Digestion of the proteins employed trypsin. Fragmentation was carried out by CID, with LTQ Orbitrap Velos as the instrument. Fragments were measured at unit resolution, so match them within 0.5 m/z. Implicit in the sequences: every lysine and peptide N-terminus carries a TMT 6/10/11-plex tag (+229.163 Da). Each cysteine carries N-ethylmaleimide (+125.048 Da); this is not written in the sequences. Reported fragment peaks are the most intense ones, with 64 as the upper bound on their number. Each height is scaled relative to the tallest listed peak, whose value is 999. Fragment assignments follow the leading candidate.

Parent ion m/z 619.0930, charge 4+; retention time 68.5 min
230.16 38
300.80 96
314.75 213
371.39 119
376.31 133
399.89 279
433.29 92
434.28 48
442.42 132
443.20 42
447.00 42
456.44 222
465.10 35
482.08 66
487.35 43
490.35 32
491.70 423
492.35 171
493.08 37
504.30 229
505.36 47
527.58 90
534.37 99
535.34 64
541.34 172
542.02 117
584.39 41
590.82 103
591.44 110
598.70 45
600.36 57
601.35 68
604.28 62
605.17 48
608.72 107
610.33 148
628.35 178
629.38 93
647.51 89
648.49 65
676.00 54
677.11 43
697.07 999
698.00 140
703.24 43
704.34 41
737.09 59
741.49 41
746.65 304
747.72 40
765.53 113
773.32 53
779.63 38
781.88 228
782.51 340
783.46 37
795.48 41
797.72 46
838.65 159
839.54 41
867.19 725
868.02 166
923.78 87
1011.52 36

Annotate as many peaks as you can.
b4 2+ at 314.75, b5 2+ at 371.39, b6 2+ at 399.89, b7 2+ at 456.44, b8 2+ at 491.70, b9 2+ or y6 2+ at 541.34, y7 2+ at 590.82, b4-H2O or y14-H2O 3+ at 610.33, b4 at 628.35, b4 isotope at 629.38, b11 2+ at 647.51, y9 2+ or b12 2+ at 697.07, b5 at 741.49, y10 2+ at 746.65, y11 2+ at 781.88, y12 2+ at 838.65, y13 2+ at 867.19, y14 2+ at 923.78

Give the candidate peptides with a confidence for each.
GFGHIGIAVPDVYSACKR (almost certain, 99%)